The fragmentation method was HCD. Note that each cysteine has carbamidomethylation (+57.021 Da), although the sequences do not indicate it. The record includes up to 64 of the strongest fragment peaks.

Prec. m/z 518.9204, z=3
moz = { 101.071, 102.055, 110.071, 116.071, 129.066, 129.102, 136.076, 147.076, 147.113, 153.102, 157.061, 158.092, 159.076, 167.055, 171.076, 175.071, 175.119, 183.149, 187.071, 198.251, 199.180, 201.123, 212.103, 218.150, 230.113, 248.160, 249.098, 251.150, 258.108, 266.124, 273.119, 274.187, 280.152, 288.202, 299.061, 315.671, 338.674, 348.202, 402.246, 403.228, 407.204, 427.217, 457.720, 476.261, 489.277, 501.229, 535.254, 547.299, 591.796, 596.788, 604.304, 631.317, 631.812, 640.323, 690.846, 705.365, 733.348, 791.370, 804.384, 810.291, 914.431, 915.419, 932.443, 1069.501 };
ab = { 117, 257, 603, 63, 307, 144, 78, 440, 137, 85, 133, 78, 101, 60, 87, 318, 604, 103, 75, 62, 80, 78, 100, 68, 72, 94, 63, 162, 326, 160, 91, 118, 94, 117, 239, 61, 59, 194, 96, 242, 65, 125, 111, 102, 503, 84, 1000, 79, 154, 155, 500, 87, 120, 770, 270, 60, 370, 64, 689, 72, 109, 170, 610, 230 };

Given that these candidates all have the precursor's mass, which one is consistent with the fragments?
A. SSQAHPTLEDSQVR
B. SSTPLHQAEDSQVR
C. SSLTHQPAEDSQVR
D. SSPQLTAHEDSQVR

B: SSTPLHQAEDSQVR. How many b and y ions match? 8 for A, 14 for B, 9 for C and 8 for D.

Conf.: 99%
Peak annotations: y1 +R at 175.119 | y2 +V at 274.187 | y3 +Q at 402.246 | y4 +S at 489.277 | y5 +D at 604.304 | y6 +E at 733.348 | y7 +A at 804.384 | y8 +Q at 932.443 | y9 +H at 1069.501 | y9(2+) at 535.254 | y10(2+) +L at 591.796 | y11(2+) +P at 640.323 | y11(3+) at 427.217 | y12(2+) +T at 690.846 | b2 +SS at 175.071 | y1-17 at 158.092 | y8-18 at 914.431 | y8-17 at 915.419 | y8-18(2+) at 457.720 | y11-18(2+) at 631.317 | y11-17(2+) at 631.812 | b2-18 at 157.061 | b3-18 at 258.108 | a2 at 147.076 | int. LH at 251.150 | int. HQ at 266.124 | int. PLH at 348.202 | int. PLHQ at 476.261 | int. PLHQA at 547.299 | immonium Q at 101.071 | immonium E at 102.055 | immonium H at 110.071